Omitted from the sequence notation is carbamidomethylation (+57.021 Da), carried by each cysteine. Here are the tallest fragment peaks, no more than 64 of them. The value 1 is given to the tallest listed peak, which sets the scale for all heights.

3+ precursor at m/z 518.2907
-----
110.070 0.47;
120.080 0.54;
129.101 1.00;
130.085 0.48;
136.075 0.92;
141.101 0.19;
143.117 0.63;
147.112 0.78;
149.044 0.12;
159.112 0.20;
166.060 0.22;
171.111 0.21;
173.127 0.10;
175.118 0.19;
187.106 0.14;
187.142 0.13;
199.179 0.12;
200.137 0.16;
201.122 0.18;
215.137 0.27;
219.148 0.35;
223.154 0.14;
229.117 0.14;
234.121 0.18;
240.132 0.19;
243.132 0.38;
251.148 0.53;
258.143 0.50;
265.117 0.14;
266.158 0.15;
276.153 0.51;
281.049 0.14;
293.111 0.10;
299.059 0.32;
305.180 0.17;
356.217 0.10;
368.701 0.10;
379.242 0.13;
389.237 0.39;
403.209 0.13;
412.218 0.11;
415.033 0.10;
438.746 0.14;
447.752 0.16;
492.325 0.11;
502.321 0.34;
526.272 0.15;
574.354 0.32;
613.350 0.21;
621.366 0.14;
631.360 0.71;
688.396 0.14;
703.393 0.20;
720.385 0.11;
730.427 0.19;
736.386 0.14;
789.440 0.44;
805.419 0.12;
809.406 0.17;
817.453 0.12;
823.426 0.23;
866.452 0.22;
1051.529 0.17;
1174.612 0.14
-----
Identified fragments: 110.07 is H immonium; 129.10 is y1-H2O+; 130.09 is y1-NH3+; 147.11 is y1+; 159.11 is int(SV-CO); 187.11 is int(SV); 201.12 is int(VE-CO); 215.14 is int(IE-CO); 223.15 is a2+; 229.12 is int(VE); 243.13 is int(IE); 251.15 is b2+; 258.14 is y2-H2O+; 266.16 is int(HK); 276.15 is y2+; 356.22 is int(ELL); 368.70 is b6++; 379.24 is b3+; 389.24 is y3+; 403.21 is b7-H2O++; 412.22 is b7++; 492.33 is b4+; 502.32 is y4+; 526.27 is b9++; 613.35 is y5-H2O+; 621.37 is b5+; 631.36 is y5+; 720.39 is y12++; 730.43 is y6+; 736.39 is b6+; 805.42 is b7-H2O+; 817.45 is y7+; 823.43 is b7+; 1051.53 is b9+; 1174.61 is y10+
Interpretation: LHKIEDSVELLEK - very strong
Monoisotopic mass: 1551.8508 Da; Precursor error: -0.4 ppm; Intensity explained: 58%; Bonds covered: 12 of 12

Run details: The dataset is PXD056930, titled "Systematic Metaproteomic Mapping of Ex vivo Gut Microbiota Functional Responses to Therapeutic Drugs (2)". Sample details: organism: human gut metagenome; material: feces (ex vivo cultured gut microbiota). Digestion was done with trypsin. The instrument was Orbitrap Exploris 480, and the fragmentation method was HCD.